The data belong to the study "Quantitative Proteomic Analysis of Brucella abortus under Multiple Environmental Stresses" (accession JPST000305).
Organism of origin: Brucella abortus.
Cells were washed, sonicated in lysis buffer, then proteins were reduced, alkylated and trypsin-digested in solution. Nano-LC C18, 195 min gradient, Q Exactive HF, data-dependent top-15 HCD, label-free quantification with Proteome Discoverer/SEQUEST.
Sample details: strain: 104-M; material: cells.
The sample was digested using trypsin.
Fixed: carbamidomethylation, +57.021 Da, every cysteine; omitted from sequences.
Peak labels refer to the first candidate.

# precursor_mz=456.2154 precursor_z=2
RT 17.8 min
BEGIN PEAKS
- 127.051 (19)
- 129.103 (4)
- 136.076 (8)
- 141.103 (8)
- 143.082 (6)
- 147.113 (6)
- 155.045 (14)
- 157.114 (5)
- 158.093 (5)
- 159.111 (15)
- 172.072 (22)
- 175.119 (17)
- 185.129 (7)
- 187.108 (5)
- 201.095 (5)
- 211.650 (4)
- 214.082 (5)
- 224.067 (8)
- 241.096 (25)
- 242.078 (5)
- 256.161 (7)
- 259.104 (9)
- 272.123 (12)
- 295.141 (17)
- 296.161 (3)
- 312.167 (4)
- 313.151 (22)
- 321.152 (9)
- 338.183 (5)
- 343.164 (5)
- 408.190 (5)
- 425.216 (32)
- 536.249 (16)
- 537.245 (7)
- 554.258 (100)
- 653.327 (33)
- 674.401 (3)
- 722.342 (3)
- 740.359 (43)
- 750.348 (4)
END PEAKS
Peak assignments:
imm(Y): 136.076
b2-NH3: 155.045
y1-NH3: 158.093
b2: 172.072
y1: 175.119
internal SV: 187.108
b3-H2O: 241.096
b3-NH3: 242.078
b3: 259.104
y2: 338.183
y3-NH3: 408.190
y3: 425.216
y4-H2O: 536.249
y4: 554.258
y5: 653.327
y6-H2O: 722.342
y6: 740.359
Proposed peptides: {"GNSVESYR": "99%"}
Modified residues: none; Formula: C37H58N12O15; Monoisotopic mass: 910.4145 Da; Precursor mass error: +2.0 ppm; Matched intensity: 66%; Backbone bonds with an ion: 6 of 7; Observed mass: 910.416 Da; Residues whose order the peaks leave open: G1-N2